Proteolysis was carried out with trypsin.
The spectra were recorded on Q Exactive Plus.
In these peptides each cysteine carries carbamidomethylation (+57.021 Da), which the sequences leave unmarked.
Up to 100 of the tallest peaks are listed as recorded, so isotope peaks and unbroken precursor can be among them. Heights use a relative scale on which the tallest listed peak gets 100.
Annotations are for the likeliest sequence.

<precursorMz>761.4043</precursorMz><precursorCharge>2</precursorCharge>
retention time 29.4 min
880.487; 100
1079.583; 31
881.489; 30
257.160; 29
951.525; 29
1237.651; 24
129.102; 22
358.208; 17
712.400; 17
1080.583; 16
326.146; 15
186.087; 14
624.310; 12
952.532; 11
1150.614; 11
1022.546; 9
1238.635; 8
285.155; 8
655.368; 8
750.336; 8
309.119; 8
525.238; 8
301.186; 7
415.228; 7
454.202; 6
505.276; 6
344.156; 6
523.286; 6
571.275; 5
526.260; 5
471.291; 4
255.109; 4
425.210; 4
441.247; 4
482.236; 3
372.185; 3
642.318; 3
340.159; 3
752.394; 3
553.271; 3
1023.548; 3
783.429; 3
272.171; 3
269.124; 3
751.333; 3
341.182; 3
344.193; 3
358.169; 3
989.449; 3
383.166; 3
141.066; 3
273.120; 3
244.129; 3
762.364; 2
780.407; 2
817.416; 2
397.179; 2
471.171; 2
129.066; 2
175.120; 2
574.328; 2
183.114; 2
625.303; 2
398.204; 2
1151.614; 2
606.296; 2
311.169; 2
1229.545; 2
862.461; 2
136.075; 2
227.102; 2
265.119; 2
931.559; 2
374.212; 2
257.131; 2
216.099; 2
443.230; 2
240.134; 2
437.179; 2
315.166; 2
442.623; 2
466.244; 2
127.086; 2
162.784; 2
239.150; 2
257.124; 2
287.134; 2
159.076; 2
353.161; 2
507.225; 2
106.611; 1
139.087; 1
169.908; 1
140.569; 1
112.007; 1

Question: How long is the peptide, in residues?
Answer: Its length is 19 residues.

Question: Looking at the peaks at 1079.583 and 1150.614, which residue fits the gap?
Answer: With a residue mass of 71.037, alanine (A) matches the gap of 71.031.

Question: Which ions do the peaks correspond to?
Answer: b2 = 129.066, y1-H2O = 129.102, internal SA-H2O = 141.066, internal SA = 159.076, b3 = 186.087, internal SAG = 216.099, internal AAP = 240.134, internal GVS = 244.129, a4 = 257.160, b4 = 285.155, internal SAGA = 287.134, y3 = 301.186, internal AAPA = 311.169, internal AGVS = 315.166, y4-NH3 = 341.182, a5 = 344.193, y4 = 358.208, b5 = 372.185, b6-H2O = 425.210, y5 = 471.291, b7-H2O = 482.236, internal PAGPSL = 523.286, b8-H2O = 553.271, b9-H2O = 624.310, b9 = 642.318, y8 = 712.400, precursor-H2O^2 = 752.394, y9 = 783.429, y10 = 880.487, y10 isotope = 881.489, y11 = 951.525, y11 isotope = 952.532, y13 = 1079.583, y13 isotope = 1080.583, y14 = 1150.614, y14 isotope = 1151.614, y15 = 1237.651

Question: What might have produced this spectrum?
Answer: {"GAGVSAGAAPAGPSLGPGK": "99%"}
Apparently also in the isolation window: HSPLGEEPEDEAGDGADTVAQR/3 at m/z 760.67, with y1 = 175.120, y3 = 374.212, y5 = 574.328, b7 = 750.336, y8 = 817.416